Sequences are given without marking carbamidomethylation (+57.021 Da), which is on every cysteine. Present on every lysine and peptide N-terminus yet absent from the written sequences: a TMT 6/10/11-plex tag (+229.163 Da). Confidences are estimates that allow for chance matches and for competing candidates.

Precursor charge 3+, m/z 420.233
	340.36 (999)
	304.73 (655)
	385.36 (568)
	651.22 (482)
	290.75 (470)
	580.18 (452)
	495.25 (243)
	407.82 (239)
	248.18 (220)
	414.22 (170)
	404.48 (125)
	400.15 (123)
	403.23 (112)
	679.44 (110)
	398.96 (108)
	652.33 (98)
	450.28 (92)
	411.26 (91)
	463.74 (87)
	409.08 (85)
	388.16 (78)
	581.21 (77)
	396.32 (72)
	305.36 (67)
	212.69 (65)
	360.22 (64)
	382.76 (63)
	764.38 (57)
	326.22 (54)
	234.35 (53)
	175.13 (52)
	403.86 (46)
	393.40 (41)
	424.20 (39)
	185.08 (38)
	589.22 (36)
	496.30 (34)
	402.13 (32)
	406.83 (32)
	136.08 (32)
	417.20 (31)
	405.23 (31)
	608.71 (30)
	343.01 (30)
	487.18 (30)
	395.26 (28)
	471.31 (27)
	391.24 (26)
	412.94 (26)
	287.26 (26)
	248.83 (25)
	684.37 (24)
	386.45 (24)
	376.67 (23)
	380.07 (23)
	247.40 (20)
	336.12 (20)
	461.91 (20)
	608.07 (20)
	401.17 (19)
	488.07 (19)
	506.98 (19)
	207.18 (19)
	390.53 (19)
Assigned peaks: 175.13 [y1]; 360.22 [y3]; 417.20 [y4]; 580.18 [y5]; 290.75 [y5^2+]; 651.22 [y6]; 326.22 [y6^2+]; 764.38 [y7]; 382.76 [y7^2+]; 287.26 [b1]; 424.20 [b2]; 495.25 [b3]; 248.18 [b3^2+]; 304.73 [b4^2+]; 679.44 [b5]; 340.36 [b5^2+]; 450.28 [b7^2+]; 400.15 [y4-NH3]; 414.22 [p-H2O^3+]; 136.08 [imm Y]; 401.17 [y4-NH3 isotope]; 496.30 [b3 isotope]; 581.21 [y5 isotope]; 652.33 [y6 isotope]
Peptide candidates:
#1 GHALAYGGQR	0.99
Modified residues: only the fixed ones
Bond coverage: 8 of 9
Protein: UBR-type domain-containing protein (PAPYR_8638, A0ABQ8UDN7)
Measured neutral mass: 1257.677 Da
Order not shown by the fragments: G8-Q9

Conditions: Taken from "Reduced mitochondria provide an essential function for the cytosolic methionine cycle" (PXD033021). The biological material was derived from Paratrimastix pyriformis. Recorded for this sample: material: cells; tmt channels: differential centrifugation subcellular fractions (LOPIT). Digestion enzyme: trypsin. Spectra from Orbitrap Fusion, fragmentation method CID. The fragment scans are low resolution (about ±0.5 m/z).